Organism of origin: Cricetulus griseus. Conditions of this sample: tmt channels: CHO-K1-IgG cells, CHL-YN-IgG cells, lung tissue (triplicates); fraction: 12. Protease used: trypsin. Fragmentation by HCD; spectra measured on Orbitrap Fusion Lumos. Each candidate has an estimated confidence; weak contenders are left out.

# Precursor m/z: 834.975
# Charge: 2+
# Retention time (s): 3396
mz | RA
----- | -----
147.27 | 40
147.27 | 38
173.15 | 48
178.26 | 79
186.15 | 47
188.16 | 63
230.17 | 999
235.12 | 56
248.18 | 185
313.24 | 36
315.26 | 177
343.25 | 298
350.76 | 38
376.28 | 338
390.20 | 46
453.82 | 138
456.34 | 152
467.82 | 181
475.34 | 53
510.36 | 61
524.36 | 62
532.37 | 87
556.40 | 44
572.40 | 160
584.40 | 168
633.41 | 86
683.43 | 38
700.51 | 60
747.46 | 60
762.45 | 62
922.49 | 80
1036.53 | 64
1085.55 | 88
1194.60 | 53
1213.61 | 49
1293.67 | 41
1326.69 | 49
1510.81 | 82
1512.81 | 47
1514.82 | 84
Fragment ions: {"230.17": "tag ion", "315.26": "a1", "343.25": "b1", "376.28": "y1", "456.34": "b2", "475.34": "y2", "532.37": "y3", "556.40": "a3", "584.40": "b3", "633.41": "y4", "747.46": "b4", "762.45": "y5", "922.49": "y6", "1036.53": "b6", "1085.55": "y7", "1194.60": "b8", "1213.61": "y8", "1293.67": "b9", "1326.69": "y9"}
Suggested sequence: (tmt)-LLQYC(cam)ETGVK(tmt) [0.99]
Elemental formula: C69[13C]8H127N15[15N]2O21S | Intensity explained: 65% | Cleavages seen: 9 of 9 | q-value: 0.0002